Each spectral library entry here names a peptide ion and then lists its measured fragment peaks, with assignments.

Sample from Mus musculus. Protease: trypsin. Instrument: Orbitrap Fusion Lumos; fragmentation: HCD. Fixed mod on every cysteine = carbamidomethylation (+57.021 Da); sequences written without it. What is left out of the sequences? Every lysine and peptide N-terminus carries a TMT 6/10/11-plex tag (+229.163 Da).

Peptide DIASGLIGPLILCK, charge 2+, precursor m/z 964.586
[155.081, 3] "GP internal"
[173.149, 4]
[178.200, 15]
[178.206, 7]
[186.153, 3]
[211.144, 4] "PL internal"
[230.170, 50] "whole tag"
[248.181, 3]
[268.165, 8] "IGP internal"
[273.212, 10]
[324.228, 3] "PLI internal"
[331.218, 4]
[345.197, 65] "b1"
[353.255, 7]
[376.276, 31] "y1"
[381.249, 5] "LIGP internal"
[405.323, 6]
[430.286, 21] "a2"
[458.281, 36] "b2"
[466.338, 4]
[494.280, 6]
[494.334, 5]
[501.323, 6] "a3"
[529.318, 39] "b3"
[536.306, 46] "y2"
[588.355, 6] "a4"
[598.340, 5] "b4-H2O"
[613.355, 4]
[616.350, 27] "b4"
[641.349, 8]
[645.376, 3] "a5"
[649.390, 51] "y3"
[655.361, 10] "b5-H2O"
[673.371, 76] "b5"
[758.460, 40] "a6"
[762.474, 25] "y4"
[786.455, 100] "b6"
[818.492, 10]
[858.488, 5]
[871.544, 7] "a7"
[874.517, 4]
[899.539, 58] "b7"
[955.578, 7] "parent-H2O(2+)"
[956.560, 45] "b8"
[967.058, 4]
[972.610, 42] "y6"
[1029.631, 91] "y7"
[1053.612, 4] "b9"
[1137.555, 4]
[1138.702, 8] "a10"
[1142.715, 31] "y8"
[1166.697, 23] "b10"
[1251.788, 4] "a11"
[1255.799, 7] "y9"
[1279.781, 12] "b11"
[1312.820, 13] "y10"
[1392.865, 4] "b12"
[1399.852, 17] "y11"
[1470.889, 13] "y12"
[1583.973, 5] "y13"
[1698.996, 3]
[1770.036, 7]
[1771.035, 10]
[1773.044, 9]
Confidence: 99%

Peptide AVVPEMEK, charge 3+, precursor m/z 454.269
[120.081, 15]
[143.118, 2]
[173.071, 1]
[175.086, 3]
[175.119, 10]
[176.160, 1]
[178.200, 7]
[178.207, 3]
[185.092, 2]
[188.074, 1]
[199.108, 10] "PE-CO internal"
[213.087, 1]
[217.097, 3]
[227.103, 11] "PE internal"
[230.170, 24] "whole tag"
[233.095, 3]
[234.124, 5]
[235.108, 1]
[244.157, 2] "y2-H2O(2+)"
[245.076, 3]
[245.092, 2]
[248.181, 1]
[254.161, 1]
[255.207, 1]
[271.177, 3]
[273.212, 7] "a1"
[288.203, 4]
[301.207, 42] "b1"
[318.123, 1]
[324.264, 2]
[335.150, 1]
[343.093, 1]
[344.096, 1]
[372.281, 19] "a2"
[376.276, 41] "y1"
[399.272, 2]
[399.292, 3]
[400.276, 94] "b2"
[402.290, 3]
[433.297, 2]
[436.233, 2]
[471.349, 15] "a3"
[487.308, 9] "y2-H2O"
[498.341, 2]
[499.344, 100] "b3"
[505.318, 46] "y2"
[512.319, 1]
[513.322, 3]
[530.329, 6]
[531.332, 8]
[595.393, 2]
[596.396, 7] "b4"
[628.348, 1]
[636.358, 34] "y3"
[645.356, 5]
[646.359, 13]
[697.444, 10] "a5"
[725.439, 22] "b5"
[747.391, 12] "y4-H2O"
[765.401, 14] "y4"
[793.428, 3]
[803.412, 7]
[826.433, 2]
[862.453, 3] "y5"
Confidence: 99%